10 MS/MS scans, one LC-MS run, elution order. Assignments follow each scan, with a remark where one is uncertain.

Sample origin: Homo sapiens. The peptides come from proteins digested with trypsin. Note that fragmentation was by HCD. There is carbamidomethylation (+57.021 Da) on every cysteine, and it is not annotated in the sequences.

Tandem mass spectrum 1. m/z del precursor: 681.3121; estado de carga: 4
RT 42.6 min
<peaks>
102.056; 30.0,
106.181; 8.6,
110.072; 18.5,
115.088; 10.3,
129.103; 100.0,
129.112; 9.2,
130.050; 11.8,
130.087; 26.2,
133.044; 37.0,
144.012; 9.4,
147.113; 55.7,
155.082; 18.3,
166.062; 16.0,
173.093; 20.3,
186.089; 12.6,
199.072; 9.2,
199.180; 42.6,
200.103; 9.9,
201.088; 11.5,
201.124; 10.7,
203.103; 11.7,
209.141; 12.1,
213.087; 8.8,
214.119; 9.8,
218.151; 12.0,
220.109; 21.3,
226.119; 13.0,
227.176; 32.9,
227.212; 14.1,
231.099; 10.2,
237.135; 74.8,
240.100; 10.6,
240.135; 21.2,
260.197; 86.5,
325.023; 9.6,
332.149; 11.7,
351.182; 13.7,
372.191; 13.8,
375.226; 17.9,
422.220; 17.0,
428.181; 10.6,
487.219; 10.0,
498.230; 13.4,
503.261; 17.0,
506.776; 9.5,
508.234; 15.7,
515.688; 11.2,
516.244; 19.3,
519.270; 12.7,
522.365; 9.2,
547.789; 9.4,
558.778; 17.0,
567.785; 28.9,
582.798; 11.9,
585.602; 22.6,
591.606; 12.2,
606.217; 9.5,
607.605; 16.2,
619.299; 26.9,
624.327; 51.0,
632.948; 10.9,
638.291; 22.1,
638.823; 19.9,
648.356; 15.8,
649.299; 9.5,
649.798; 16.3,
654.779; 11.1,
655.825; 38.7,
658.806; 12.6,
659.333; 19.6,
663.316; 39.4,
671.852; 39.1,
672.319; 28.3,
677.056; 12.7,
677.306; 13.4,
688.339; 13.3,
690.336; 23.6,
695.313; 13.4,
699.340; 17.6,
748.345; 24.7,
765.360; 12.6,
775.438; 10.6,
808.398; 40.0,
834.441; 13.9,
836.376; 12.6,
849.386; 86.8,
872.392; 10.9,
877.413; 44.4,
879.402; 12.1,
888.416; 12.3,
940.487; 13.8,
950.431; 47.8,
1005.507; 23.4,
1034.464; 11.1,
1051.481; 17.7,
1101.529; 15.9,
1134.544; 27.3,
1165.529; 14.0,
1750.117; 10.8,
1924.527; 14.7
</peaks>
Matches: {"VHNATDGIKGSTESCNTTTEDEDLK": "90%"}
Organism: Homo sapiens
Ions assigned:
147.113,y1 +K
260.197,y2 +L
375.226,y3 +D
619.299,y5 +DE
748.345,y6 +E
849.386,y7 +T
950.431,y8 +T
1051.481,y9 +T
1165.529,y10 +N
237.135,b2 +VH
351.182,b3 +N
422.220,b4 +A
638.291,b6 +TD
695.313,b7 +G
808.398,b8 +I
655.825,b13 2+
699.340,b14 2+ +S
836.376,b16 2+ +CN
591.606,b17 3+ +T
129.103,y1-H2O
130.087,y1-NH3
1034.464,y9-NH3
654.779,y11-NH3 2+
677.306,b7-H2O
690.336,b14-H2O 2+
209.141,a2
677.056,precursor-NH3 4+
332.149,int TTE
102.056,E immonium
110.072,H immonium
133.044,C(cam) immonium

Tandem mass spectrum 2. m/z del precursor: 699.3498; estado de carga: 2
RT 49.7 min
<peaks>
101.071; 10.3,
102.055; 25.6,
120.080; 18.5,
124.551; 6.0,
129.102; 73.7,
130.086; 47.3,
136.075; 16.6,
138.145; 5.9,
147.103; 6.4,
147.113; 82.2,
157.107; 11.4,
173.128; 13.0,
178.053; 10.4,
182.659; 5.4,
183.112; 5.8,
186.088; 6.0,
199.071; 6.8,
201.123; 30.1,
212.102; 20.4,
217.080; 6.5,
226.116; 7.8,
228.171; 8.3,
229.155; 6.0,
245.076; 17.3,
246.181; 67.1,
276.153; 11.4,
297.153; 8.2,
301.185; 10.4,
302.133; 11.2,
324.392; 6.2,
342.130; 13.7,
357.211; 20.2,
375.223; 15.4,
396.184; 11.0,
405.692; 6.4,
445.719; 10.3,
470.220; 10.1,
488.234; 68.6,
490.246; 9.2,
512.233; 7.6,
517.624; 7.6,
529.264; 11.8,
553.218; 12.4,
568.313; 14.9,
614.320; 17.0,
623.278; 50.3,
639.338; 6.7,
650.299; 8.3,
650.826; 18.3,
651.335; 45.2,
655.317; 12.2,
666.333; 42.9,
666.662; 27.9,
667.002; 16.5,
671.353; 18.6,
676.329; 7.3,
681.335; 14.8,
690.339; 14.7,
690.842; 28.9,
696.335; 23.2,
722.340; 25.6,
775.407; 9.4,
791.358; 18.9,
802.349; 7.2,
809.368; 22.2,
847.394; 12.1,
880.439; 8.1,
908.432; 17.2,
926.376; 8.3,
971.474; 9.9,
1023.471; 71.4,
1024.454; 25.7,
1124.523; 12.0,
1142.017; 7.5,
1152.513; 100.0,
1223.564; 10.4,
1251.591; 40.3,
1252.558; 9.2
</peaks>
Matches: {"RYSTDVSVDEVK": "99%"}
Ions assigned:
147.113,y1 +K
246.181,y2 +V
375.223,y3 +E
490.246,y4 +D
775.407,y7 +VSV
445.719,y8 2+ +D
623.278,b5
722.340,b6 +V
809.368,b7 +S
908.432,b8 +V
1023.471,b9 +D
512.233,b9 2+
1152.513,b10 +E
1251.591,b11 +V
129.102,y1-H2O
130.086,y1-NH3
228.171,y2-H2O
229.155,y2-NH3
357.211,y3-H2O
1223.564,y11-H2O
791.358,b7-H2O
396.184,b7-H2O 2+
690.339,precursor-H2O 2+
690.842,precursor-NH3 2+
199.071,int TD-H2O
217.080,int TD
245.076,int DE
302.133,int DVS
102.055,E immonium
136.075,Y immonium

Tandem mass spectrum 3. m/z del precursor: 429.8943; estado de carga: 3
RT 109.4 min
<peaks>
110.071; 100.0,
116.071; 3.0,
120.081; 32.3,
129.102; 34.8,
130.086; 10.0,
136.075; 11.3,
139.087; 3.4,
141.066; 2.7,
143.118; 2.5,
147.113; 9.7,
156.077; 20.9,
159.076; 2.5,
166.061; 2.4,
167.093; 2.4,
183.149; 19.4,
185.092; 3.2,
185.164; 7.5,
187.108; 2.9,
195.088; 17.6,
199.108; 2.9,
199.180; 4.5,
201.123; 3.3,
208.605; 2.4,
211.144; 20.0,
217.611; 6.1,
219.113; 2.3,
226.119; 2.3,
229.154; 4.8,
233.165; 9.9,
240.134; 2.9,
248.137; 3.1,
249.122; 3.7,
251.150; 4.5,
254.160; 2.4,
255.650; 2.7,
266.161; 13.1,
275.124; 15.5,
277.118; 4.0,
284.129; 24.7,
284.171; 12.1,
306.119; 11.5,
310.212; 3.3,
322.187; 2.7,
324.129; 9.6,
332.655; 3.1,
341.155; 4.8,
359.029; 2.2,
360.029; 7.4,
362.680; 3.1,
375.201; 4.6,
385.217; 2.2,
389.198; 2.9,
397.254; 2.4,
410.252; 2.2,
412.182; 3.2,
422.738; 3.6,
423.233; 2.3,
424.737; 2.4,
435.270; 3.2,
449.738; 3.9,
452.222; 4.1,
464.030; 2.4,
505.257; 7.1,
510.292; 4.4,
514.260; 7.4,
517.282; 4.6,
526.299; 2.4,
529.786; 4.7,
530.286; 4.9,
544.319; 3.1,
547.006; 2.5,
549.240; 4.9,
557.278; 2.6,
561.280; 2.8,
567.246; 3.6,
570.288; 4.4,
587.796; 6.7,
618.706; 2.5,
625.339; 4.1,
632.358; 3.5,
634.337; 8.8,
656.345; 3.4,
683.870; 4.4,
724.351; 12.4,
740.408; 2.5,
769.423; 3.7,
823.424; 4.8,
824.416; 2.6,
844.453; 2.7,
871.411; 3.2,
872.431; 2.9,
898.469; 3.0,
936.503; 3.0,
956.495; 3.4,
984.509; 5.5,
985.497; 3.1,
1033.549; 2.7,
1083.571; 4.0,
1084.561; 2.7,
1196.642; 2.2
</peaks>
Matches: {"LFEELVRASSH": "90%"}
Organism: Homo sapiens
Ions assigned:
156.077,y1 +H
557.278,y5
656.345,y6 +V
769.423,y7 +L
385.217,y7 2+
898.469,y8 +E
449.738,y8 2+
514.260,y9 2+ +E
587.796,y10 2+ +F
505.257,y9-H2O 2+
233.165,a2
110.071,H immonium
120.081,F immonium

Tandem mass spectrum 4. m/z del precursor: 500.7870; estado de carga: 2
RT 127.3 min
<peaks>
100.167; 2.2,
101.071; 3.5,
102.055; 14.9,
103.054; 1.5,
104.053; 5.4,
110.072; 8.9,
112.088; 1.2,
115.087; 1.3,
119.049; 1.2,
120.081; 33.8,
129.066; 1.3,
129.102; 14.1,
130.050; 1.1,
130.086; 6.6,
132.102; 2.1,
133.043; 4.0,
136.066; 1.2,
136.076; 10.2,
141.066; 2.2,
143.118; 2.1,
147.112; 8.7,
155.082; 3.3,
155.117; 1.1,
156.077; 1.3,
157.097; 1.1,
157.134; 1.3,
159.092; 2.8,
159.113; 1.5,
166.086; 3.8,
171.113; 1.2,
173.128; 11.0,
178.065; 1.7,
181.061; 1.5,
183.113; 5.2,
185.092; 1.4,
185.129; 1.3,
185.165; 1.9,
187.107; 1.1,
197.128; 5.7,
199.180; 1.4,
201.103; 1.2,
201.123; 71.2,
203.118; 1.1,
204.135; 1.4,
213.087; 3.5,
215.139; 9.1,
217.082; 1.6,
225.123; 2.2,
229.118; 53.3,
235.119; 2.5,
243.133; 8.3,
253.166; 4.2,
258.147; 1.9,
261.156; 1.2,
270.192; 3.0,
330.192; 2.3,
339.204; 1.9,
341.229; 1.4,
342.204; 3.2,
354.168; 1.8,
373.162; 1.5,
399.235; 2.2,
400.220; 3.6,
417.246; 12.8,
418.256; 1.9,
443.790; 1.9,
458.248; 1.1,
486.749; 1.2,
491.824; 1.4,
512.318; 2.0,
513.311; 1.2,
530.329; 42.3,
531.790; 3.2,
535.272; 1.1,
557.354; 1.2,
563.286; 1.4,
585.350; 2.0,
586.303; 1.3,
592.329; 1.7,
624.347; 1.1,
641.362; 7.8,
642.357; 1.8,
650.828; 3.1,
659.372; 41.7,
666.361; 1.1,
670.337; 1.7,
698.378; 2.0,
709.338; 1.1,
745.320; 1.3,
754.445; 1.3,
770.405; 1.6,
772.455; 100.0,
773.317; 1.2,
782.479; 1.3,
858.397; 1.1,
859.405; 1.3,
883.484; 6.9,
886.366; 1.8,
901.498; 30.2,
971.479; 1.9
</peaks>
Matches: {"VELLEREL": "65%", "VELELREL": "30%"}
Two adjacent residues could be the other way round.
Ions assigned for the leading candidate:
132.102,y1 +L
417.246,y3 +RE
659.372,y5 +LE
330.192,y5 2+
772.455,y6 +L
901.498,y7 +E
229.118,b2 +VE
342.204,b3 +L
243.133,y2-H2O
399.235,y3-H2O
400.220,y3-NH3
641.362,y5-H2O
754.445,y6-H2O
883.484,y7-H2O
201.123,a2
512.318,int LLER
102.055,E immonium
112.088,R-NH3 immonium

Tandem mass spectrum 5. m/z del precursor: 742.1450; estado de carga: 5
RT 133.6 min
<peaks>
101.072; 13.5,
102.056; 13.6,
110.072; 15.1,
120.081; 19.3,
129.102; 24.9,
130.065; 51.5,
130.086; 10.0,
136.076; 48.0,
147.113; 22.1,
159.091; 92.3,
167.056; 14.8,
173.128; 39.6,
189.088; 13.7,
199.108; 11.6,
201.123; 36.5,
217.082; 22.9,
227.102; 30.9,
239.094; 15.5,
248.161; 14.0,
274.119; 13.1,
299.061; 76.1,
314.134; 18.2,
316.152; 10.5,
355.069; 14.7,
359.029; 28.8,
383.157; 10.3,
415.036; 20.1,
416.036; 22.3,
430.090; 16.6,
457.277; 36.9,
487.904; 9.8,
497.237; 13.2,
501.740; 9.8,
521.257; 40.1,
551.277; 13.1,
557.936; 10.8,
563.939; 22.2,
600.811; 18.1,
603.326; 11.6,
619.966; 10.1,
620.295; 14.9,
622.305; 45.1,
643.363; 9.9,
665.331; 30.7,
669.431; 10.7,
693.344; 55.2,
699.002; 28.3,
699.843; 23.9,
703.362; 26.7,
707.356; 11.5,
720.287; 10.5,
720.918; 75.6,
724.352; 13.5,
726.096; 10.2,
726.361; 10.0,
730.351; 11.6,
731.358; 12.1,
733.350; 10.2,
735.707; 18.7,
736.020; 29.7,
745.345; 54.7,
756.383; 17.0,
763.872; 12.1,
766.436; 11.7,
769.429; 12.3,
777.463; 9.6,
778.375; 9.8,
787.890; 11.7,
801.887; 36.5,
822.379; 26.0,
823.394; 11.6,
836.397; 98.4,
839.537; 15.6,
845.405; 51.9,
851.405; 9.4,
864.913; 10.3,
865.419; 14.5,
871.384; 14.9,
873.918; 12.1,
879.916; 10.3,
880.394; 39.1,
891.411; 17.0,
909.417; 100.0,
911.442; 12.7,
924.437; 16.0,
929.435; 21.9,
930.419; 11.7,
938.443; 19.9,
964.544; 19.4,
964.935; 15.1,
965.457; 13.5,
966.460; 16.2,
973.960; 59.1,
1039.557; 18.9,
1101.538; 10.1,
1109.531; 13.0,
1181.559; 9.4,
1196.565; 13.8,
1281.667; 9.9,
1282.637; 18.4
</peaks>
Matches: {"AELREHEHVVECISWAPESSYSSISEATGSETK selected as M+1": "99%"}
Organism: Homo sapiens
Ions assigned:
147.113,y1 +K
248.161,y2 +T
521.257,y5 +GSE
622.305,y6 +T
693.344,y7 +A
822.379,y8 +E
909.417,y9 +S
1109.531,y11 +SI
1196.565,y12 +S
880.394,y17 2+
865.419,b7
501.740,b8 2+ +H
1101.538,b9 +V
551.277,b9 2+
600.811,b10 2+ +V
665.331,b11 2+ +E
745.345,b12 2+ +C
497.237,b12 3+
801.887,b13 2+ +I
845.405,b14 2+ +S
563.939,b14 3+
938.443,b15 2+ +W
973.960,b16 2+ +A
129.102,y1-H2O
130.086,y1-NH3
891.411,y9-H2O
871.384,y17-H2O 2+
836.397,b14-H2O 2+
929.435,b15-H2O 2+
965.457,b16-NH3 2+
173.128,int IS-CO
189.088,int ES-CO
199.108,int PE-CO
201.123,int IS
217.082,int ES
227.102,int PE
274.119,int SW
314.134,int PES
102.056,E immonium
110.072,H immonium
136.076,Y immonium
159.091,W immonium

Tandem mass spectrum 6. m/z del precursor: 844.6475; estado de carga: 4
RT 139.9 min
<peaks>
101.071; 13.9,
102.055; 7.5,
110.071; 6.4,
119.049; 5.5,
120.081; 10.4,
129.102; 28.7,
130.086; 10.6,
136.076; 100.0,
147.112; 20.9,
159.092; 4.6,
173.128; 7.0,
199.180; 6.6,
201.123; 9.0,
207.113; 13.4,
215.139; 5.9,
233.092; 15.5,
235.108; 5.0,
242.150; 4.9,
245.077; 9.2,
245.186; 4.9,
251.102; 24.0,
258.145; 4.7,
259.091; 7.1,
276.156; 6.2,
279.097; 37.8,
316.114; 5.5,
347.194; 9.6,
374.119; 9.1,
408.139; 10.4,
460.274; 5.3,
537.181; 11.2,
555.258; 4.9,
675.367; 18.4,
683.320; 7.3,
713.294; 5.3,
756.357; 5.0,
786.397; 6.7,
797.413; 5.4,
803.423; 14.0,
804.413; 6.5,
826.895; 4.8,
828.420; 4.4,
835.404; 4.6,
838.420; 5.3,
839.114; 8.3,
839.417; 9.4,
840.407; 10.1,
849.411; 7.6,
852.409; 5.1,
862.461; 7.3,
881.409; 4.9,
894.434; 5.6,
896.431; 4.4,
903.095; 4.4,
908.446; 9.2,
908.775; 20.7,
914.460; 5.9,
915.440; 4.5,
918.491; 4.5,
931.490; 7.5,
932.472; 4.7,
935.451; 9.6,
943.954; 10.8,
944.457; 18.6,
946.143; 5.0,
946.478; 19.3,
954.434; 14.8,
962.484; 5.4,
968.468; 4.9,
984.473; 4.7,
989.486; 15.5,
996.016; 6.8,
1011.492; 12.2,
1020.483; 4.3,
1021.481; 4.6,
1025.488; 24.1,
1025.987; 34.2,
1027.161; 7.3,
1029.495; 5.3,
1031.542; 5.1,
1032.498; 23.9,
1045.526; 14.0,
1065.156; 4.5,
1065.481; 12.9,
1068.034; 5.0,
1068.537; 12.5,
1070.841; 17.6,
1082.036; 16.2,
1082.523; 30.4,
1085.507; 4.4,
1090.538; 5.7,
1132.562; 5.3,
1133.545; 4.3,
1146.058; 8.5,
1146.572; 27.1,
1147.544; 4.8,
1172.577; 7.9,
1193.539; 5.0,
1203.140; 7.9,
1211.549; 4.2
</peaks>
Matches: {"YDEEISSLYRQLDDKDDEINQQSQLAEK selected as M+3": "75%", "YDEEISSLYRQ[Deamidated]LDDKDDEINQQSQLAEK selected as M+2": "5%"}
Either deamidation, or the instrument picked a heavier isotope.
Ions assigned for the leading candidate:
147.112,y1 +K
276.156,y2 +E
347.194,y3 +A
460.274,y4 +L
675.367,y6 +SQ
803.423,y7 +Q
931.490,y8 +Q
1045.526,y9 +N
908.446,y23 3+
946.143,y24 3+ +I
279.097,b2 +YD
408.139,b3 +E
537.181,b4 +E
129.102,y1-H2O
130.086,y1-NH3
258.145,y2-H2O
786.397,y7-NH3
914.460,y8-NH3
251.102,a2
374.119,int DEE
101.071,Q immonium
102.055,E immonium
136.076,Y immonium
908.775,y23 3+ 13C
946.478,y24 3+ 13C

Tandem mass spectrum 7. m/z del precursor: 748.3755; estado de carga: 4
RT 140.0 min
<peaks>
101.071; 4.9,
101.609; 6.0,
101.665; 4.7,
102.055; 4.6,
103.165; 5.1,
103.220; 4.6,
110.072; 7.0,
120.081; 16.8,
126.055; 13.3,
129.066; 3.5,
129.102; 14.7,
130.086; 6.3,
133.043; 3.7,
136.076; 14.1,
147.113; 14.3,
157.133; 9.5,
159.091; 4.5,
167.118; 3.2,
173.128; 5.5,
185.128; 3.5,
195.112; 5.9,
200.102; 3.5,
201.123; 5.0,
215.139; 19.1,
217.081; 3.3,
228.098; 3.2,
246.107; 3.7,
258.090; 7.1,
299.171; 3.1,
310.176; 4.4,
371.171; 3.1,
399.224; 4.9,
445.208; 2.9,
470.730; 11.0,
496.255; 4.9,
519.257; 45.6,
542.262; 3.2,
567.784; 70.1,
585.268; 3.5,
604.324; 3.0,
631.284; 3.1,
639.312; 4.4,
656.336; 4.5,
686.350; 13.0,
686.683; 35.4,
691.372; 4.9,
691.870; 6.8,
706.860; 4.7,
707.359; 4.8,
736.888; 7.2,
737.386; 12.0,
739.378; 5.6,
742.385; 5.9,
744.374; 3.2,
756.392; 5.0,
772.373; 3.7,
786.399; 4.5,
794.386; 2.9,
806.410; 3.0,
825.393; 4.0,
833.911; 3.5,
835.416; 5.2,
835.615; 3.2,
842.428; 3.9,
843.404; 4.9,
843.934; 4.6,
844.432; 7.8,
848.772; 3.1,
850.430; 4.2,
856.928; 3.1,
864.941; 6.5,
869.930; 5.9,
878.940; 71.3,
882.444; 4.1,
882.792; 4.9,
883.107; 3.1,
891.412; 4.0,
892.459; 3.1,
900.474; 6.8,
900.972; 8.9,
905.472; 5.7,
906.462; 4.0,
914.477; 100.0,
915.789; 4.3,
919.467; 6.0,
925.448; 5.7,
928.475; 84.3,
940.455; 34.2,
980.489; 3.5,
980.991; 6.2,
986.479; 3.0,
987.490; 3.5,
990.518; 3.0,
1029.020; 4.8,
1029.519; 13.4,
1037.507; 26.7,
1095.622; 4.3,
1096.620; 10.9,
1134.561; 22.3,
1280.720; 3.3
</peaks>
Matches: {"SGTVTPGRSGLIRCEGAGVPPPAFEWYK selected as M+1": "40%"}
Ions assigned:
147.113,y1 +K
310.176,y2 +Y
496.255,y3 +W
772.373,y5 +FE
843.404,y6 +A
940.455,y7 +P
470.730,y7 2+
1037.507,y8 +P
519.257,y8 2+
1134.561,y9 +P
567.784,y9 2+
848.772,y23 3+
882.444,y24 3+ +T
246.107,b3 +SGT
756.392,b8
786.399,b15 2+
850.430,b17 2+ +GA
878.940,b18 2+ +G
928.475,b19 2+ +V
129.102,y1-H2O
130.086,y1-NH3
825.393,y6-H2O
228.098,b3-H2O
739.378,b8-NH3
869.930,b18-H2O 2+
919.467,b19-H2O 2+
101.071,int GA-CO
129.066,int GA
167.118,int PP-CO
173.128,int TV-CO
195.112,int PP
201.123,int TV
399.224,int TVTP
445.208,int PAFE
542.262,int PPAFE
631.284,int PAFEW
639.312,int PPPAFE
102.055,E immonium
120.081,F immonium
133.043,C(cam) immonium
136.076,Y immonium
159.091,W immonium

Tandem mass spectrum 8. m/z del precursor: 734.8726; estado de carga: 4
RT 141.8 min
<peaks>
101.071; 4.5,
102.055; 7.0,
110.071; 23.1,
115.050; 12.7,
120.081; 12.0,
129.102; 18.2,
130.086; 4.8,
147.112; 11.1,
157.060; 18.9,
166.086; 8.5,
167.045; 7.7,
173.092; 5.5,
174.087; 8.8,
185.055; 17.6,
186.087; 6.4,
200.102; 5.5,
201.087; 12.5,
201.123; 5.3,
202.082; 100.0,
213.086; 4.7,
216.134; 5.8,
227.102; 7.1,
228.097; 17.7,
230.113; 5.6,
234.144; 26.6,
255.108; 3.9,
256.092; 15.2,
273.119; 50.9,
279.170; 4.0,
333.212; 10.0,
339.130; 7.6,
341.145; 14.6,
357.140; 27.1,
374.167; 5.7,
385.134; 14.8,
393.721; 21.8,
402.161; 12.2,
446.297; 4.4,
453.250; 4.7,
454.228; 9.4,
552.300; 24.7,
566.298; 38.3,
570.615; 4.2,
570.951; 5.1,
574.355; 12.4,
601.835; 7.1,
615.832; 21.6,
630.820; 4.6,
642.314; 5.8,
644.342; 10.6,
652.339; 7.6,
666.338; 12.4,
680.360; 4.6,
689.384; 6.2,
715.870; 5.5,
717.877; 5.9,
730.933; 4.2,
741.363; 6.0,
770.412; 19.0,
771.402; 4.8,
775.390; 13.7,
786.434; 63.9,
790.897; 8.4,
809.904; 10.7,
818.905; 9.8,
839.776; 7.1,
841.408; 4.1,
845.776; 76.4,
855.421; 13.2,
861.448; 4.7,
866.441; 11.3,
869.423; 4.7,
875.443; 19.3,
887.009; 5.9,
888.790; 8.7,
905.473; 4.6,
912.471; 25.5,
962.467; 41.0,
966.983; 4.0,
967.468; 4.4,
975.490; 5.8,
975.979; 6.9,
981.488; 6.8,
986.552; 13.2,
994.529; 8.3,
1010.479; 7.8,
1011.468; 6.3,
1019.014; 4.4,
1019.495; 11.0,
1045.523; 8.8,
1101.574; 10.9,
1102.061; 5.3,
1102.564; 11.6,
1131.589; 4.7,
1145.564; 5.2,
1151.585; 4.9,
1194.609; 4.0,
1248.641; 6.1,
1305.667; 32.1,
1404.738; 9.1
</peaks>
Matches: {"SNAEPEPRSLSLGGHVGFDSLPDQLVSK": "99%"}
Organism: Homo sapiens
Ions assigned:
147.112,y1 +K
234.144,y2 +S
333.212,y3 +V
446.297,y4 +L
574.355,y5 +Q
689.384,y6 +D
786.434,y7 +P
393.721,y7 2+
986.552,y9 +SL
1101.574,y10 +D
1248.641,y11 +F
1305.667,y12 +G
1404.738,y13 +V
771.402,y14 2+ +H
770.412,y22 3+
845.776,y24 3+ +PE
888.790,y25 3+ +E
912.471,y26 3+ +A
202.082,b2 +SN
273.119,b3 +A
402.161,b4 +E
129.102,y1-H2O
130.086,y1-NH3
216.134,y2-H2O
279.170,y5-NH3 2+
185.055,b2-NH3
255.108,b3-H2O
256.092,b3-NH3
385.134,b4-NH3
1010.479,b20-H2O 2+
174.087,a2
374.167,a4
115.050,int GG
173.092,int AE-CO
186.087,int NA
201.087,int AE
201.123,int SL
213.086,int PD
227.102,int EP
341.145,int PDQ
454.228,int LPDQ
101.071,Q immonium
102.055,E immonium
110.071,H immonium
120.081,F immonium

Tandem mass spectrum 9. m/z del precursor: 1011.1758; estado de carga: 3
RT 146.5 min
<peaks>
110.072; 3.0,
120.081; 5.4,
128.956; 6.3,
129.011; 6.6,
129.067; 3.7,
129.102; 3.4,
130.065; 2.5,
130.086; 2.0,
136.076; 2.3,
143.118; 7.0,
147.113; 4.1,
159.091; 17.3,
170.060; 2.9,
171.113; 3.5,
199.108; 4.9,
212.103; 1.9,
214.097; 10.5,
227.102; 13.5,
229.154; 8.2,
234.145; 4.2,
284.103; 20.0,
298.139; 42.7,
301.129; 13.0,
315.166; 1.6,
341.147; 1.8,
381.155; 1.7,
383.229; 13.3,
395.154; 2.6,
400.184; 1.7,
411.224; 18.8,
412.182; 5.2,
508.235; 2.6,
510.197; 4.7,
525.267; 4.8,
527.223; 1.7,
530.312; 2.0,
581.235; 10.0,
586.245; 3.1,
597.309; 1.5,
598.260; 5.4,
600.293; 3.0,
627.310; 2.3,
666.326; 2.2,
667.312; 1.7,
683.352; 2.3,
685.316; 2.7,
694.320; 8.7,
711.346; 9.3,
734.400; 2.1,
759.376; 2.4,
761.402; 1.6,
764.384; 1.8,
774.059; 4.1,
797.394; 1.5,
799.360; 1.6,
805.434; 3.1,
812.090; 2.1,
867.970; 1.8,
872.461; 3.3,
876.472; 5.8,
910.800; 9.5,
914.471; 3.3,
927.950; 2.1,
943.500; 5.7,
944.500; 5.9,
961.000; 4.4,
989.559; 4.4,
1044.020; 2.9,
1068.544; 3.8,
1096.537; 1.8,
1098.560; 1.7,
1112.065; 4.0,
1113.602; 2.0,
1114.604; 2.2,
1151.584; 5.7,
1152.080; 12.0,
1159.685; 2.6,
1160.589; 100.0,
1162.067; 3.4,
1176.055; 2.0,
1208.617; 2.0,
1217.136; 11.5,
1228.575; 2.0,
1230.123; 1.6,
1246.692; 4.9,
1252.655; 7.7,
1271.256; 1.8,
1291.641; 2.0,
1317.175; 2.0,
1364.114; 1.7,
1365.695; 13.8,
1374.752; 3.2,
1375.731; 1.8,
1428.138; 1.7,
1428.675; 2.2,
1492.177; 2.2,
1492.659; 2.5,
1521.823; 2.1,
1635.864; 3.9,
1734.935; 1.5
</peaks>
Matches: {"WNPEALPSNTGEVNFQSGIIAARCAISK selected as M+1": "99%"}
Organism: Homo sapiens
Ions assigned:
147.113,y1 +K
234.145,y2 +S
734.400,y6
805.434,y7 +A
876.472,y8 +A
989.559,y9 +I
1246.692,y12 +SGI
1374.752,y13 +Q
1521.823,y14 +F
1635.864,y15 +N
1734.935,y16 +V
867.970,y16 2+
961.000,y18 2+ +GE
1068.544,y20 2+ +NT
1112.065,y21 2+ +S
1160.589,y22 2+ +P
1217.136,y23 2+ +L
1252.655,y24 2+ +A
1317.175,y25 2+ +E
1365.695,y26 2+ +P
910.800,y26 3+
301.129,b2 +WN
527.223,b4 +PE
598.260,b5 +A
711.346,b6 +L
129.102,y1-H2O
130.086,y1-NH3
1151.584,y22-H2O 2+
1152.080,y22-NH3 2+
1208.617,y23-NH3 2+
284.103,b2-NH3
381.155,b3-NH3
510.197,b4-NH3
581.235,b5-NH3
694.320,b6-NH3
1492.659,b14-NH3
683.352,a6
143.118,int GI-CO
171.113,int GI
199.108,int PE-CO
212.103,int NP
227.102,int PE
298.139,int PEA
341.147,int NPE
400.184,int PSNT
411.224,int PEAL
412.182,int NPEA
586.245,int PSNTGE
120.081,F immonium
159.091,W immonium

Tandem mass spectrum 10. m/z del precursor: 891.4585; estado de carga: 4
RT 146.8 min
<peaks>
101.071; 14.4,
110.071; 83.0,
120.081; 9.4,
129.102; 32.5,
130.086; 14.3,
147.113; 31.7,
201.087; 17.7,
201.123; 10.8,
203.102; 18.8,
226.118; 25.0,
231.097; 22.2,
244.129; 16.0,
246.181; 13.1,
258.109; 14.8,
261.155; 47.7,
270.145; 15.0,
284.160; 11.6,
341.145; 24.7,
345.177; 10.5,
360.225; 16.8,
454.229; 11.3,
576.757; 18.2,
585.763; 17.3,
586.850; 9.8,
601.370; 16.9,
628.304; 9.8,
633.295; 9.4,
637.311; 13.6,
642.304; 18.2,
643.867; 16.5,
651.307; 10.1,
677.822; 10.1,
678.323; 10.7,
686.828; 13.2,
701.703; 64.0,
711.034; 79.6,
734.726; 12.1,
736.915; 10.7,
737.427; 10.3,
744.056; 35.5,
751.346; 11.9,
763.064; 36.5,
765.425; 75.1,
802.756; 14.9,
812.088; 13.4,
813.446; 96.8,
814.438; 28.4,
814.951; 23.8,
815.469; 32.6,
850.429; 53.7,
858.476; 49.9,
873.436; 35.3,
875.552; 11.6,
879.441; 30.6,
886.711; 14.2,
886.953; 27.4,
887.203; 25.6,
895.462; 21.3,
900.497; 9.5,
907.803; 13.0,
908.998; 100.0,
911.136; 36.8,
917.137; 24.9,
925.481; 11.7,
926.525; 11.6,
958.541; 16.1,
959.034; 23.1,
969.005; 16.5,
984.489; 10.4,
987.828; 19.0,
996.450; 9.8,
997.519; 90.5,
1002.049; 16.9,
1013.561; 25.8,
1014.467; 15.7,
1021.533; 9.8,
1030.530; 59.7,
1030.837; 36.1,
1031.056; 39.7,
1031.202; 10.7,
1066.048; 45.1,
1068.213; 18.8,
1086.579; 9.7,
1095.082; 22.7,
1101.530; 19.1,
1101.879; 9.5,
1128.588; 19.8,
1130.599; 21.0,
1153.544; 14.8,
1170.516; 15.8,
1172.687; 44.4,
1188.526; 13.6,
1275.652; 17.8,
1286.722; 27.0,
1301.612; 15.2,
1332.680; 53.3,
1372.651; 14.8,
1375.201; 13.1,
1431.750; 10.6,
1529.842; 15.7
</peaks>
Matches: {"TEQGGAHFSVSSLAEGSVTSVGSVNPAENFRVLVK selected as M+2": "99%"}
Organism: Homo sapiens
Ions assigned:
147.113,y1 +K
246.181,y2 +V
875.552,y7
1172.687,y10 +PAE
1286.722,y11 +N
643.867,y11 2+
736.915,y13 2+ +SV
1529.842,y14 +G
765.425,y14 2+
814.951,y15 2+ +V
858.476,y16 2+ +S
908.998,y17 2+ +T
958.541,y18 2+ +V
1002.049,y19 2+ +S
1095.082,y21 2+ +EG
1130.599,y22 2+ +A
1068.213,y32 3+
231.097,b2 +TE
1014.467,b10
1188.526,b12 +SS
1301.612,b13 +L
651.307,b13 2+
1372.651,b14 +A
686.828,b14 2+
751.346,b15 2+ +E
129.102,y1-H2O
130.086,y1-NH3
1431.750,y28-H2O 2+
996.450,b10-H2O
1170.516,b12-H2O
585.763,b12-H2O 2+
642.304,b13-H2O 2+
677.822,b14-H2O 2+
203.102,a2
226.118,int GSV-H2O
244.129,int GSV
258.109,int AEG
345.177,int GSVT
101.071,Q immonium
110.071,H immonium
120.081,F immonium
678.323,b14-H2O 2+ 13C